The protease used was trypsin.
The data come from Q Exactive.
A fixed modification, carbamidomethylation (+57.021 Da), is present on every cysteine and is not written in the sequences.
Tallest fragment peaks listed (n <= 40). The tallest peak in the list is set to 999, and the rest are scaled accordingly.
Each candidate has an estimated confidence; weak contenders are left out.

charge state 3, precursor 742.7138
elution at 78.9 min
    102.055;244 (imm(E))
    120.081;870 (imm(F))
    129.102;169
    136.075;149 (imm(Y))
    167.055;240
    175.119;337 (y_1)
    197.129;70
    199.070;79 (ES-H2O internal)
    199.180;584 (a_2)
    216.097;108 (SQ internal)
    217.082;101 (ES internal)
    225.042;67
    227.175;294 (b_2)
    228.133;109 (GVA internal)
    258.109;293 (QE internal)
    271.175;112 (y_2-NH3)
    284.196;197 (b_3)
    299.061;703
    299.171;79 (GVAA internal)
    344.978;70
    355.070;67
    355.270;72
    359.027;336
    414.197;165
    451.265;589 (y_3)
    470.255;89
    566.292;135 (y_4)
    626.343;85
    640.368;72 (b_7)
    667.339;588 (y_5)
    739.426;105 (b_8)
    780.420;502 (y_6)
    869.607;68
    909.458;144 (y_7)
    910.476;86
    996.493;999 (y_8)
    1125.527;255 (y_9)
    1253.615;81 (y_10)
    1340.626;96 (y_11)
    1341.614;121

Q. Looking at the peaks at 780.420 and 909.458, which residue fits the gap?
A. For a gap of 129.038, the match is glutamate (E), with residue mass 129.043.

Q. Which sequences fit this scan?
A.
1) IIGVAADVFSQESELTDYLR: high, 99%

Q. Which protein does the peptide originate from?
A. D-isomer specific 2-hydroxyacid dehydrogenase NAD-binding domain-containing protein (HMPREF9195_01354, A0AA87NUD9, Treponema medium), residues 267 to 286.

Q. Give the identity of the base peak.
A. At m/z 996.493 the ion is y_8, which denotes the last 8 residues (SELTDYLR), charge 1+.

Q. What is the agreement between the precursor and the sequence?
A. Theoretical m/z 742.7145; mass error -0.9 ppm.

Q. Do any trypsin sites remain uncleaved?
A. It has none.